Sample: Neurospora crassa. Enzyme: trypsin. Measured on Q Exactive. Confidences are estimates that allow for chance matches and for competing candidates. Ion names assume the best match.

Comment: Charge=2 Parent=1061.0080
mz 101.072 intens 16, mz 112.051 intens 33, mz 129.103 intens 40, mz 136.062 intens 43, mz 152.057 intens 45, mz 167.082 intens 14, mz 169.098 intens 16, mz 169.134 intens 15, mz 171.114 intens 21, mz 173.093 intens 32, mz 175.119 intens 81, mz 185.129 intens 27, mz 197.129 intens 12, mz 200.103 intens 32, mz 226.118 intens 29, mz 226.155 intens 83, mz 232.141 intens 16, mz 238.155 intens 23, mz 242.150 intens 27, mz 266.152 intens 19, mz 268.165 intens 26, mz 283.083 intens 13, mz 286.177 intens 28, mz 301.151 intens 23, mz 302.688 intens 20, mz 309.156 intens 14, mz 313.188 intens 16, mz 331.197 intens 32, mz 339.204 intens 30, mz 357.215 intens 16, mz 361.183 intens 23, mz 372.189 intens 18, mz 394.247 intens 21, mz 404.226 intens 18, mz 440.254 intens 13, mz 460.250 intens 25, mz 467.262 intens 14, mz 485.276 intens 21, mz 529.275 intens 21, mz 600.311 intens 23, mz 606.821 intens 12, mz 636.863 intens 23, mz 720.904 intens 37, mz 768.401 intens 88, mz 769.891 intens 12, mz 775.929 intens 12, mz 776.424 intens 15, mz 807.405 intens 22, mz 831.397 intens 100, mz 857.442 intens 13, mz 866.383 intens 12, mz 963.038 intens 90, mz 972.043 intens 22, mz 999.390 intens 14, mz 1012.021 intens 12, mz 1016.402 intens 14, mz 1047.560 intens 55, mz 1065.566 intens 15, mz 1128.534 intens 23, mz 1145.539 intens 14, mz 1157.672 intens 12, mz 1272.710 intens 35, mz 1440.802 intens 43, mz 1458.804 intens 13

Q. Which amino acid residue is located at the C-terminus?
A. Arginine, written R.

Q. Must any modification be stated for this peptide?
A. Yes, this peptide carries phosphorylation on S12 and phosphorylation on S16.

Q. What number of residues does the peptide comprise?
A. 20 residues long.

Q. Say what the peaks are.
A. 175.119 y1; 361.183 y3; 460.250 y4; 866.383 y8; 185.129 b2; 286.177 b3; 357.215 b4; 485.276 b5; 831.397 b16(2+); 529.275 y5-H3PO4; 600.311 y6-H3PO4; 768.401 y8-H3PO4; 1145.539 y11-H3PO4; 769.891 y15-H3PO4(2+); 268.165 b3-H2O; 339.204 b4-H2O; 467.262 b5-H2O; 1157.672 b12-H3PO4; 1012.021 precursor-H3PO4(2+); 266.152 int. PAP; 301.151 int. TAQ; 372.189 int. ATAQ; 394.247 int. PAPK; 101.072 imm(Q)

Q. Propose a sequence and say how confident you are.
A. IATAQPAPKPIS(ph)PAAS(ph)VADR [high, 99%]

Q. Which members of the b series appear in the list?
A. b2, b3, b4, b5 and b16.

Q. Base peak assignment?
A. What appears at m/z 831.397 is b16(2+), namely the first 16 residues (IATAQPAPKPISPAAS), charge 2+.

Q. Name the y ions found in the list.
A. y1, y3, y4 and y8.

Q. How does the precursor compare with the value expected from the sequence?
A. We calculate m/z 1061.0107, so the error is -2.5 ppm.